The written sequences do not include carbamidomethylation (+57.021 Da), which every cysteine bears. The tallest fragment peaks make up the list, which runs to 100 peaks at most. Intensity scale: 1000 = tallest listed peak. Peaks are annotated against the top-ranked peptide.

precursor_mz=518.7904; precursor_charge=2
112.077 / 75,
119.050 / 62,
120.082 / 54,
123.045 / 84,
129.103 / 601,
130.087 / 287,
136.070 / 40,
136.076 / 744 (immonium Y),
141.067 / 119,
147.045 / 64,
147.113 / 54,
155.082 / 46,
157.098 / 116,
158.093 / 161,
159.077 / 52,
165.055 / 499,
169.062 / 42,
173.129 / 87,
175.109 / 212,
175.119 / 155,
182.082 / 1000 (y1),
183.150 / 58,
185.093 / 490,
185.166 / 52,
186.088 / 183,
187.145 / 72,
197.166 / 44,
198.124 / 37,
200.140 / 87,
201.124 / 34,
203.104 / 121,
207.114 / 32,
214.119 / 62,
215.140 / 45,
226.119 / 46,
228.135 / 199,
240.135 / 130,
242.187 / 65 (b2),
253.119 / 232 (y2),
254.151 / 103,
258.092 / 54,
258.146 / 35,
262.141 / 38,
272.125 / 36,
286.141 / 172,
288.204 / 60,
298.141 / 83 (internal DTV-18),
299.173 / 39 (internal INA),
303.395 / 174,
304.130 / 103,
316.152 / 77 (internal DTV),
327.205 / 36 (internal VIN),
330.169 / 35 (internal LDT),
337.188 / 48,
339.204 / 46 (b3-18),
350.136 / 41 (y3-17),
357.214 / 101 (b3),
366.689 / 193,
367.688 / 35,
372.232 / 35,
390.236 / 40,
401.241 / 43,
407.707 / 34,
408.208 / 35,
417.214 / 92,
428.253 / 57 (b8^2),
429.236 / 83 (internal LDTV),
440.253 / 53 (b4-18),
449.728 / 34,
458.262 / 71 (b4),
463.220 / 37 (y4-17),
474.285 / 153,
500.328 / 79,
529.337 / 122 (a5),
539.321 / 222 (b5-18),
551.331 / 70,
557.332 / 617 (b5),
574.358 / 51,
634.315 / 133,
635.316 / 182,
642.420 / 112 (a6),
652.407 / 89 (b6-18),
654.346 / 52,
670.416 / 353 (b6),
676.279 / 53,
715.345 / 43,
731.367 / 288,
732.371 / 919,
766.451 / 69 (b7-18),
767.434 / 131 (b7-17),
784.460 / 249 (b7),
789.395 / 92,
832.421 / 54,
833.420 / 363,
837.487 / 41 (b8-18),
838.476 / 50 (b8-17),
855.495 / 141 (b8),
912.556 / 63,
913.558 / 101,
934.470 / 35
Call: KLDTVINAY, 0.99
Modifications: none; Precursor mass error: +6.0 ppm; Intensity explained: 37%; Bonds covered: 7 of 8; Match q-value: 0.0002; Measured neutral mass: 1035.566 Da; Cleavage: one end was not made by the enzyme

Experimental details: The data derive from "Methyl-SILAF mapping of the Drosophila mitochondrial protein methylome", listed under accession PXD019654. Taxonomy: Drosophila melanogaster. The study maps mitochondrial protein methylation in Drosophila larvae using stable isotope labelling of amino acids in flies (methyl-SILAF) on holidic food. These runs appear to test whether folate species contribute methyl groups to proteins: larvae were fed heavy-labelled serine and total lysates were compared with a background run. Digestion protease: trypsin. Frag. method: HCD.